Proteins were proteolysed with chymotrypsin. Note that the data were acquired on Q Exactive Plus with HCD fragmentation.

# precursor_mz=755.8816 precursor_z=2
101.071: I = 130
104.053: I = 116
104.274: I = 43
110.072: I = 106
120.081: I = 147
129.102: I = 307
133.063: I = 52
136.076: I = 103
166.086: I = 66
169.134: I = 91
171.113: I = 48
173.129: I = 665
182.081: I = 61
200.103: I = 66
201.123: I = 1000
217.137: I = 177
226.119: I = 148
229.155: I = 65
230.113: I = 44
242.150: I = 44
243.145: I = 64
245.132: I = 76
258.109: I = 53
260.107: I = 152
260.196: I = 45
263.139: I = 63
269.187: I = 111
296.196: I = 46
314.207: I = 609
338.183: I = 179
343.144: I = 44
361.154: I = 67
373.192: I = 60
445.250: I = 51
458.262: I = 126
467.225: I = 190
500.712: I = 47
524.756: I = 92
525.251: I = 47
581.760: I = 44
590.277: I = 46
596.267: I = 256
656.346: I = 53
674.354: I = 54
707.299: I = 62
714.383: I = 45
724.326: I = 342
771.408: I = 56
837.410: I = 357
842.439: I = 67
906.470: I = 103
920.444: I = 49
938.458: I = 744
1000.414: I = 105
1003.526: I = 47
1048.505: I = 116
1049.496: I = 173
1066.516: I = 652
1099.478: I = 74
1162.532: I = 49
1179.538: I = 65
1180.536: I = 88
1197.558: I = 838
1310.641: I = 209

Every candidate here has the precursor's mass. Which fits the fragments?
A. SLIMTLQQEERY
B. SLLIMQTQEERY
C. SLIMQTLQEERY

SLIMQTLQEERY, labeled C. Per candidate, the matched b and y ions number 11 for A, 9 for B and 14 for C.

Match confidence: 99%
Explained peaks:
101.071,immonium Q
104.053,immonium M
136.076,immonium Y
173.129,a2
182.081,y1
201.123,b2
217.137,internal-IM-CO
230.113,internal-QT
242.150,internal-LQ
245.132,internal-IM
258.109,internal-QE
260.107,internal-MQ
296.196,b3-H2O
314.207,b3
338.183,y2
343.144,internal-MQT-H2O
361.154,internal-MQT
373.192,internal-IMQ
445.250,b4
467.225,y3
524.756,y8-H2O²⁺
525.251,y8-NH3²⁺
590.277,y9-H2O²⁺
596.267,y4
656.346,b6-H2O
674.354,b6
707.299,y5-NH3
724.326,y5
837.410,y6
920.444,y7-H2O
938.458,y7
1048.505,y8-H2O
1049.496,y8-NH3
1066.516,y8
1179.538,y9-H2O
1180.536,y9-NH3
1197.558,y9
1310.641,y10